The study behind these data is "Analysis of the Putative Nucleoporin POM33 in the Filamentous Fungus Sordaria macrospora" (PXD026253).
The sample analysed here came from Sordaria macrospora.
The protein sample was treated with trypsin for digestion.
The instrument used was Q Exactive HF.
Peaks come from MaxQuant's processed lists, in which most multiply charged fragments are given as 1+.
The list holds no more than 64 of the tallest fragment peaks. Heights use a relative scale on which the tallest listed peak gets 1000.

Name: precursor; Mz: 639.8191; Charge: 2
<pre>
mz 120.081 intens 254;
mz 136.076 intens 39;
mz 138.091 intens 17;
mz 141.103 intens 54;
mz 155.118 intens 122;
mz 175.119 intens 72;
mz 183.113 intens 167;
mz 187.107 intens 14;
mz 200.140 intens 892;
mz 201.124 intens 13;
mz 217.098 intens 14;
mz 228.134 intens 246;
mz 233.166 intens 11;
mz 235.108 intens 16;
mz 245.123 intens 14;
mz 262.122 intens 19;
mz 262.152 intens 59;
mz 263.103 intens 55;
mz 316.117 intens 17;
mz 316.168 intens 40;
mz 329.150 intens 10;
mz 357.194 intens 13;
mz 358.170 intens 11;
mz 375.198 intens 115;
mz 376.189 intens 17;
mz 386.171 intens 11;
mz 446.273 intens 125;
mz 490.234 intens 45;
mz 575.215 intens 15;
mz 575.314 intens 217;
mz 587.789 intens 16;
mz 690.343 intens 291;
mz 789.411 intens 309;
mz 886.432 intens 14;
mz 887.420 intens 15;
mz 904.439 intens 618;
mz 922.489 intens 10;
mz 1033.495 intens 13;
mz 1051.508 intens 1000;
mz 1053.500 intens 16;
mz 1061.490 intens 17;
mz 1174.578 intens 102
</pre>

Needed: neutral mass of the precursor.
Computed: 1277.624 Da. Method: (m/z − 1.00728) × 2.

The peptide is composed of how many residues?
The peptide has 11 residues.

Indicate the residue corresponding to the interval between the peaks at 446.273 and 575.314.
Gap of 129.041 observed, consistent with residue mass 129.043 for glutamate (E).

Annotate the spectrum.
ion	m/z
y1 +R	175.12
y2 +S	262.15
y4 +AI	446.27
y5 +E	575.31
y6 +D	690.34
y7 +V	789.41
y8 +D	904.44
y9 +F	1051.51
b2 +NL	228.13
b4 +FD	490.23
y2-NH3	245.12
y8-H2O	886.43
y8-NH3	887.42
y9-H2O	1033.50
b3-H2O	357.19
a2	200.14
internal IS-H2O	183.11
internal IS	201.12
internal FD-CO	235.11
internal FD	263.10
internal DEA	316.12
internal LFD	376.19
imm F	120.08

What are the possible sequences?
#1 NLFDVDEAISR (0.99)

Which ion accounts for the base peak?
The m/z 1051.508 peak is y9, meaning the last 9 residues (FDVDEAISR), charge 1+.

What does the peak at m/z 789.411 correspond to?
The identity of the m/z 789.411 peak is y7: the last 7 residues (VDEAISR), charge 1+.

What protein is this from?
Ketol-acid reductoisomerase, mitochondrial (SMACR_03111, A0A8S8ZUD5), residues 132 to 142.

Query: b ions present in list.
b2 and b4.